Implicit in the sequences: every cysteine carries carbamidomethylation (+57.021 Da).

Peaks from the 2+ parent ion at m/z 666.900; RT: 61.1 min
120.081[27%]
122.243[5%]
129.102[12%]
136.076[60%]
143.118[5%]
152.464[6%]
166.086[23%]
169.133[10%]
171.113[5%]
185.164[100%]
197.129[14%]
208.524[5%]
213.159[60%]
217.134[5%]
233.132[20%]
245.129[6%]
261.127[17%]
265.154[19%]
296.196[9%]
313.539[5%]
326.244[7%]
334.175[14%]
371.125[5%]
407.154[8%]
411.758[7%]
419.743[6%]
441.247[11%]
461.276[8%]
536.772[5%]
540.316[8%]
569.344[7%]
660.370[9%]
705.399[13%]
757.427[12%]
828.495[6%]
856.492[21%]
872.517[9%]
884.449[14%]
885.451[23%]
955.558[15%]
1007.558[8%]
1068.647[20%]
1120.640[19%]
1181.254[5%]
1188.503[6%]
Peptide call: LVLSSKPFPVVF (0.99)
Modifications: none
Chemical formula: C67H105N13O15
Monoisotopic mass: 1331.7853 Da
Explained intensity: 56%
Backbone bonds with an ion: 6 of 11
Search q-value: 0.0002
Protein: (rape) hypothetical protein (DARMORV10_A09P17870.1, A0A816NWJ7)
Termini: one end was not made by the enzyme
Order taken from the database: L1-V2, S4-K6, P7-F8, P9-V10
Assignments: y1 (166.086); y2 (265.154); y4 (461.276); y6 (705.399); y9 (1007.558); y10 (1120.640); b2 (213.159); b3 (326.244); b8 (872.517); b10 (1068.647); a2 (185.164); int. PV-CO (169.133); int. PV (197.129); int. PF-CO (217.134); int. PF (245.129); int. PVV (296.196); int. PFPV (441.247); int. PFPVV (540.316); imm(F) (120.081)

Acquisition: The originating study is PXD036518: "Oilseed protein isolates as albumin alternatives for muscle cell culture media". The study tests bulk oilseed protein isolates from rapeseed, cottonseed and soybean as cheap replacements for recombinant albumin in serum-free media for bovine muscle stem cells. The isolates were characterized by shotgun proteomics to relate their protein composition to their function in culture. Conditions of this sample: organism: Brassica napus; material: rapeseed protein isolate; extract: alkaline extraction, acid precipitation, soluble at pH 7.2, ultrafiltration 3 kDa. Enzymatic digestion was performed using trypsin. Fragment spectra were generated by HCD and measured on Orbitrap Exploris 480.